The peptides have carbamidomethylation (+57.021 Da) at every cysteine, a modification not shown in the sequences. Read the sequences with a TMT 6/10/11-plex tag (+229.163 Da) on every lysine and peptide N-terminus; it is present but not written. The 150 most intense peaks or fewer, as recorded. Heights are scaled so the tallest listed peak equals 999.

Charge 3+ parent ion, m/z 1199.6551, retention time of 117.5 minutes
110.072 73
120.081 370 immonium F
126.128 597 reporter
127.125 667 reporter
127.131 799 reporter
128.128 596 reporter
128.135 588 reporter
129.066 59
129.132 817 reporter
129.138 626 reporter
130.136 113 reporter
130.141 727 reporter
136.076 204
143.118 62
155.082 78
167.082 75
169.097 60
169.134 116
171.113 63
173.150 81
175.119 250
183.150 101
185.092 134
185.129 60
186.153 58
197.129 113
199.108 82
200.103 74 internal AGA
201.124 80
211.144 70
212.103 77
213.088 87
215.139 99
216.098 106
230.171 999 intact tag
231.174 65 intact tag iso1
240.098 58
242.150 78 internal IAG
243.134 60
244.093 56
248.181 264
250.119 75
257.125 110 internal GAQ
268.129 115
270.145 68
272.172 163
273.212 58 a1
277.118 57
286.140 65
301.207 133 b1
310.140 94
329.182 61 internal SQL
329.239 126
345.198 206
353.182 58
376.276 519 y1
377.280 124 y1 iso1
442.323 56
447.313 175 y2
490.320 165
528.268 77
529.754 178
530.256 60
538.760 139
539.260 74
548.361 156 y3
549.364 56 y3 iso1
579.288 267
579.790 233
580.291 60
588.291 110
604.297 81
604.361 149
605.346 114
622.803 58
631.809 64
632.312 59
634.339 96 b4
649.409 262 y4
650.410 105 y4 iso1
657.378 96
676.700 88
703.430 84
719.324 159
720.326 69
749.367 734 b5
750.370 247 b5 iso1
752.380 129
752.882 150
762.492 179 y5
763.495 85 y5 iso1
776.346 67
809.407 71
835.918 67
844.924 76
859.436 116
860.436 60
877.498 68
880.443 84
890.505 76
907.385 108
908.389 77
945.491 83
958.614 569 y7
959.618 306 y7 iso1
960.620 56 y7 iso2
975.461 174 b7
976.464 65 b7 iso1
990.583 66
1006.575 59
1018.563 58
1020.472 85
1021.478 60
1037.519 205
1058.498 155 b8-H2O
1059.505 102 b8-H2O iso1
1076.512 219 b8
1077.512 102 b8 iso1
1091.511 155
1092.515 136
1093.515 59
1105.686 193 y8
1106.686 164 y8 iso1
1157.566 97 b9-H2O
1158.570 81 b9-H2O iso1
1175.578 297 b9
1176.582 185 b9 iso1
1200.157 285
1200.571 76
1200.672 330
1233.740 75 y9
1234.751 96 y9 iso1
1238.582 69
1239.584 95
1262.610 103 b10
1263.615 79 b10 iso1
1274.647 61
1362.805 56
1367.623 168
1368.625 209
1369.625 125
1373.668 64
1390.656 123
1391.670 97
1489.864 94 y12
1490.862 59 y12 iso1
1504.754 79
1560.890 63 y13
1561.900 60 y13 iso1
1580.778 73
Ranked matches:
  AFGEDPETVSQLTTAFIAGAQQFPVLTTAK, very strong, 99%
Precursor error: +7.1 ppm; Cleavages seen: 17 of 29; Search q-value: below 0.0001; Residues the ladder does not order: F2-E4, P6-E7, Q11-I17, G19-Q21, P24-V25

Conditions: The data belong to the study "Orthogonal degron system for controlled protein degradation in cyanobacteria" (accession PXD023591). Taxon: Synechococcus elongatus PCC 7942 = FACHB-805. Conditions of this sample: strain: PCC 7942; method: TMT labelling, nanoLC-MS/MS Q Exactive HF-X, HCD DDA; mixed conditions: uninduced, 2 h induced, 4 h induced degron system (3 replicates each). Digestion: trypsin.